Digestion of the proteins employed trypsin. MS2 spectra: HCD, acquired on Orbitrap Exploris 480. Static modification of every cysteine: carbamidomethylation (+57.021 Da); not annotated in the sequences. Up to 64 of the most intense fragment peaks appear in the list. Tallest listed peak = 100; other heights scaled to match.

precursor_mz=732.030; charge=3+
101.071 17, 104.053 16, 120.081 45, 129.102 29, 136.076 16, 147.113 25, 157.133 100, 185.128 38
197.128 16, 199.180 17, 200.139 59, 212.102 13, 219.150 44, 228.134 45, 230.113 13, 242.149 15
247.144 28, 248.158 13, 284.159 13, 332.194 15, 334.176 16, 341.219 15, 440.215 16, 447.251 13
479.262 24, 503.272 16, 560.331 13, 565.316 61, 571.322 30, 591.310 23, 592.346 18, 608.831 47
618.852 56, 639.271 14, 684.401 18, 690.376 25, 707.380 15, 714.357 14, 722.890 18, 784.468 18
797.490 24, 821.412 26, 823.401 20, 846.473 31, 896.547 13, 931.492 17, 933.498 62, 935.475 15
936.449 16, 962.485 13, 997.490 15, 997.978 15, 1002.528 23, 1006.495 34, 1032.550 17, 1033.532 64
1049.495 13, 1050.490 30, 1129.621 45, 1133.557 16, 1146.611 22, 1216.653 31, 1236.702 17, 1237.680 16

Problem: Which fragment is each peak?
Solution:
147.113	y1 +K
248.158	y2 +T
447.251	y4 +AQ
560.331	y5 +L
931.492	y8 +ENQ
1002.528	y9 +A
1133.557	y10 +M
228.134	b2 +NI
341.219	b3 +I
129.102	y1-H2O
200.139	a2
101.071	immonium Q
104.053	immonium M
136.076	immonium Y

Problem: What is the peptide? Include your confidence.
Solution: NIISNYDLQMAENQLAQTK
Est. probability: 0.99
Competing matches: none close
Another precursor seems to contribute: FVSPVSGVVTSVER [z=2] - b2 247.144, b3 334.176, y5 591.310, y6 690.376, y8 846.473, y9 933.498, y11 1129.621, y12 1216.653